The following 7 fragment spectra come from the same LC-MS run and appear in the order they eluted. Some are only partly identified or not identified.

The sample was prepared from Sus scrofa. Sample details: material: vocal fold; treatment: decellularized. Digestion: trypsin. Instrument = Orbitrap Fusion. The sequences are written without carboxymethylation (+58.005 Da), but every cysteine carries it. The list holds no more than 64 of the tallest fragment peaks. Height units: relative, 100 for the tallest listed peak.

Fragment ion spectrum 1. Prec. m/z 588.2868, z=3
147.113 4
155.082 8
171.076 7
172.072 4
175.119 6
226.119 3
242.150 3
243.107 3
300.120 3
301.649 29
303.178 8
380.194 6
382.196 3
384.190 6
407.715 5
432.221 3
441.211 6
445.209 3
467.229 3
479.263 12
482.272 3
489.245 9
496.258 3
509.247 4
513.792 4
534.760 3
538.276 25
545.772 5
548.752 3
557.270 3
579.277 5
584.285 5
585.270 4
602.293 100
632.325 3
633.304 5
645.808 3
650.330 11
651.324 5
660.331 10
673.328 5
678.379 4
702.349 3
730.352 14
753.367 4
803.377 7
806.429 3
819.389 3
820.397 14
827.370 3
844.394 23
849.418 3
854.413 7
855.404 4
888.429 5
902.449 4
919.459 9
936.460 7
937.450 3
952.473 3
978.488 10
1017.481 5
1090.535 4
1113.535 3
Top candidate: GPPGAVGNP[+15.9949]GVNGAP[+15.9949]GEAGR
Estimated confidence: 75%
Next best: none of these, 25%
Peak labels: y1 (175.12); y3 (303.18); y4 (432.22); y5 (489.25); y6 (602.29); y6^2+ (301.65); y7 (673.33); y8 (730.35); y9 (844.39); y12 (1113.54); y12^2+ (557.27); b2 (155.08); b5 (380.19); b6 (479.26); b8 (650.33); b10 (820.40); b11 (919.46); b13 (1090.54); y6-H2O (584.29); y6-NH3 (585.27); y9-NH3 (827.37); y12-NH3^2+ (548.75); b8-NH3 (633.30); b10-NH3 (803.38); b11-NH3 (902.45); int(P[+15.9949]G) (171.08); int(GN) (172.07); int(PGA) (226.12); int(NGA) (243.11); int(P[+15.9949]GE) (300.12); int(VGNP[+15.9949]) (384.19); int(P[+15.9949]GVNG) (441.21)

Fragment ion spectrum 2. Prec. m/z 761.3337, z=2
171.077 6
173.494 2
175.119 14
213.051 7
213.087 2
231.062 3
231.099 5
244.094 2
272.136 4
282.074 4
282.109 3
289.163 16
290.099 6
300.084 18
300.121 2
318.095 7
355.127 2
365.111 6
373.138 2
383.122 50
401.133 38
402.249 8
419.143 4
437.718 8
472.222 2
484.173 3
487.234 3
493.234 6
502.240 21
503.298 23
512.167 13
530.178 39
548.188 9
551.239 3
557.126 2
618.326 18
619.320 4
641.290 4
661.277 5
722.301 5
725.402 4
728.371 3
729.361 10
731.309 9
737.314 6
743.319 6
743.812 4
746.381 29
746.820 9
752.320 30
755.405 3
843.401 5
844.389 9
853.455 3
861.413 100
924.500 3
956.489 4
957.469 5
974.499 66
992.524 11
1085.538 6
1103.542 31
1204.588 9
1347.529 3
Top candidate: [+27.9949]-SDSTEIDQDTINR
Estimated confidence: 85%
Next best: none of these, 15%
Peak labels: y1 (175.12); y2 (289.16); y3 (402.25); y4 (503.30); y5 (618.33); y6 (746.38); y7 (861.41); y8 (974.50); y9 (1103.54); y10 (1204.59); b2 (231.06); b3 (318.10); b4 (419.14); b5 (548.19); b6 (661.28); y2-NH3 (272.14); y6-H2O (728.37); y6-NH3 (729.36); y7-H2O (843.40); y7-NH3 (844.39); y8-H2O (956.49); y8-NH3 (957.47); y9-H2O (1085.54); b2-H2O (213.05); b3-H2O (300.08); b4-H2O (401.13); b5-H2O (530.18); a3 (290.10); int(TE-H2O) (213.09); int(TE) (231.10); int(DQ) (244.09)

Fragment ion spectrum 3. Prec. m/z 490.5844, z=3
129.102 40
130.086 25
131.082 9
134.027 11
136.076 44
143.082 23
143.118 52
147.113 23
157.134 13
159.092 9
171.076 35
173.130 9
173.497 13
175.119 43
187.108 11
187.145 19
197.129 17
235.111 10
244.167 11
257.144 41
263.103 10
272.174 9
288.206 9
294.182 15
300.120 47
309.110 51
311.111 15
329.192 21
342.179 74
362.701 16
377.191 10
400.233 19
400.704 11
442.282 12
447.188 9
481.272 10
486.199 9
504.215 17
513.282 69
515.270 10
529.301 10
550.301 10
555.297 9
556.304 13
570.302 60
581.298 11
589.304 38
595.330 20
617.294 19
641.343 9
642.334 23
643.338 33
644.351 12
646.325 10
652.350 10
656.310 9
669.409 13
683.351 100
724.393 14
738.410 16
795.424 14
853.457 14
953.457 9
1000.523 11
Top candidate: GIP[+15.9949]GEFGLP[+15.9949]GP[+15.9949]AGPR
Estimated confidence: 40%
Next best: none of these, 60%
Peak labels: y1 (175.12); y2 (272.17); y3 (329.19); y4 (400.23); y5 (513.28); y5^2+ (257.14); y6 (570.30); y7 (683.35); y7^2+ (342.18); y9 (853.46); y10 (1000.52); b6 (617.29); b7-H2O (656.31); a2 (143.12); a6 (589.30); int(P[+15.9949]GE) (300.12); int(P[+15.9949]GEF) (447.19); int(P[+15.9949]GEFG) (504.22)

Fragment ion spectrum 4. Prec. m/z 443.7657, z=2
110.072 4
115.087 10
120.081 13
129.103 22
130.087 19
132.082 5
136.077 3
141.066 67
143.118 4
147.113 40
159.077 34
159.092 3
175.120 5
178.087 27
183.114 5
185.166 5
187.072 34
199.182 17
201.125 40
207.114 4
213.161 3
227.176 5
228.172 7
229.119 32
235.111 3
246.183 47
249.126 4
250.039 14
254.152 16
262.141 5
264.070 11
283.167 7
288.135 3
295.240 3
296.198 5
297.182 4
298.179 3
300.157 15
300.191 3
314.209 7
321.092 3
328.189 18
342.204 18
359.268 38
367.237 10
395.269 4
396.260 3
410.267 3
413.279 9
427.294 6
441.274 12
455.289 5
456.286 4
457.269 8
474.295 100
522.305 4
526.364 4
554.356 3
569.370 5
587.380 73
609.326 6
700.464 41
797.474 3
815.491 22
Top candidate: ADLLN[+0.9840]LVK
Estimated confidence: 99%
Next best: nothing close
Peak labels: y1 (147.11); y2 (246.18); y3 (359.27); y4 (474.30); y5 (587.38); y6 (700.46); y7 (815.49); b2 (187.07); b3 (300.16); y1-H2O (129.10); y1-NH3 (130.09); y2-H2O (228.17); y4-H2O (456.29); y4-NH3 (457.27); y7-H2O (797.47); a2 (159.08); int(LV-CO) (185.17); int(LL-CO) (199.18); int(DL-CO) (201.13); int(LV) (213.16); int(LL) (227.18); int(DL) (229.12); int(N[+0.9840]LV) (328.19); int(DLL) (342.20); int(LN[+0.9840]LV) (441.27); int(LLN[+0.9840]L) (455.29)

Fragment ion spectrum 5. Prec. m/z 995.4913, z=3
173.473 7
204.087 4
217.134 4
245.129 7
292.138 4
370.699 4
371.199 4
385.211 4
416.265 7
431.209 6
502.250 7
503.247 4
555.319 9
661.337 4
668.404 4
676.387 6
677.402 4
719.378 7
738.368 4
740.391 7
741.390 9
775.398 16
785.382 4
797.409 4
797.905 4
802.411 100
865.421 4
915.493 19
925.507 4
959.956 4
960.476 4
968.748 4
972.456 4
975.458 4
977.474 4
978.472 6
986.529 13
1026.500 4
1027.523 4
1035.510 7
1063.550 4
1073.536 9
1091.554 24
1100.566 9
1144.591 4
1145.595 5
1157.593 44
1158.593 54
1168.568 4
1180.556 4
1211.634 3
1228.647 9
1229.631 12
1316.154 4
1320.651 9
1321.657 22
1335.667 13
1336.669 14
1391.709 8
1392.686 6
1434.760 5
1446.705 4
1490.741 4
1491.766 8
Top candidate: GPHLVQSDGTVPFWAYAGNAIPSSDQIR via the M+1 peak
Estimated confidence: 35%
Next best: GPHLVQSDGTVPFWAYAGN[+0.9840]AIPSSDQIR, 30%; none of these, 35%
Deamidation and a 13C precursor both add about 1 Da.
Peak labels, taking the likeliest candidate: y3 (416.27); y7 (802.41); y8 (915.49); y9 (986.53); y10 (1100.57); y11 (1157.59); y12 (1228.65); y13 (1391.71); b3 (292.14); b7 (719.38); b11 (1091.55); b13 (1335.67); y7-NH3 (785.38); b10-NH3 (975.46); b11-H2O (1073.54); b20-NH3^2+ (1026.50); a11 (1063.55); int(PF-CO) (217.13); int(PF) (245.13); int(IPSS) (385.21); int(PFW) (431.21); int(PFWA) (502.25); y11 isotope (1158.59); b13 isotope (1336.67)

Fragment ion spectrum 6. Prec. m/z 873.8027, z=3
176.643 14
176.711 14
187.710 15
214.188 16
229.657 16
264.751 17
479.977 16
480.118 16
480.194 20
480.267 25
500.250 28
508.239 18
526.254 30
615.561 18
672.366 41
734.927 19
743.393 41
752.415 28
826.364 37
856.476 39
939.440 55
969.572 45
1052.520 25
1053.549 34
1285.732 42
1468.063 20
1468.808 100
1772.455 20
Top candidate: NADPGELELIVPSPAFILAAES[+27.9949]LPK
Estimated confidence: 35%
Next best: none of these, 65%
Peak labels: y6 (672.37); y7 (743.39); y8 (856.48); y9 (969.57); y14 (1468.81); b8 (826.36); b9 (939.44); b10 (1052.52); int(PSPAF) (500.25); int(PGELE) (526.25)

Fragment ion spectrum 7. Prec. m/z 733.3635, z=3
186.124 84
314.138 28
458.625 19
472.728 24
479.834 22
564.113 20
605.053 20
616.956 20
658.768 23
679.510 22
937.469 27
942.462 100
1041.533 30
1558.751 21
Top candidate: unidentified